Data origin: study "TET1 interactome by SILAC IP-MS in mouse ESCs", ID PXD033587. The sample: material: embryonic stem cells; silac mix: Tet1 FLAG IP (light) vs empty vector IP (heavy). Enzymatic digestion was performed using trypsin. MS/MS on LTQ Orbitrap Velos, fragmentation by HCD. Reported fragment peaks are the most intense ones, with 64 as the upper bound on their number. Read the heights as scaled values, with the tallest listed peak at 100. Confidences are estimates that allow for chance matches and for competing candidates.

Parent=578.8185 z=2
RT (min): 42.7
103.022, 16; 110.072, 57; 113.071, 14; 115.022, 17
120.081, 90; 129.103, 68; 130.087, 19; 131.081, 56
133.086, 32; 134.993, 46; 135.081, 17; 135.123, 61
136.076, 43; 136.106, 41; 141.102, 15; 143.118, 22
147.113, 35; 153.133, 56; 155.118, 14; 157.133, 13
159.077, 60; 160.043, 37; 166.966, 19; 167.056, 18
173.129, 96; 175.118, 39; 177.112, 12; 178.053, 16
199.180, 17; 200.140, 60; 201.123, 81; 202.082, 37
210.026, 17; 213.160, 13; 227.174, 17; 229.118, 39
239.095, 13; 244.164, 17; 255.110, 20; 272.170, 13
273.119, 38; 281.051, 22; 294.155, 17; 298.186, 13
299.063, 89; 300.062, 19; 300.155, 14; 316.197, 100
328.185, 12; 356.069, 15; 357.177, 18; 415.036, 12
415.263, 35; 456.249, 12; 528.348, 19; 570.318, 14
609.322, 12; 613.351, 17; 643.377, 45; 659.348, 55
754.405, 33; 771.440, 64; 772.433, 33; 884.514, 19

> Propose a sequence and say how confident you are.
ASNLQDLVYK[Label:13C(6)]
Posterior probability: 99%
Runners-up: none found

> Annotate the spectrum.
| m/z | ion |
|---|---|
| 131.081 | a(2) |
| 135.123 | y(1)-H2O |
| 136.076 | immonium Y |
| 136.106 | y(1)-NH3 |
| 153.133 | y(1) |
| 159.077 | b(2) |
| 255.110 | b(3)-H2O |
| 273.119 | b(3) |
| 298.186 | y(2)-H2O |
| 316.197 | y(2) |
| 328.185 | internal DLV |
| 357.177 | internal LQD |
| 415.263 | y(3) |
| 528.348 | y(4) |
| 643.377 | y(5) |
| 754.405 | y(6)-NH3 |
| 771.440 | y(6) |
| 884.514 | y(7) |

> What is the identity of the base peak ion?
The peak at m/z 316.197 is the ion y(2), which here means the last 2 residues (YK), charge 1+.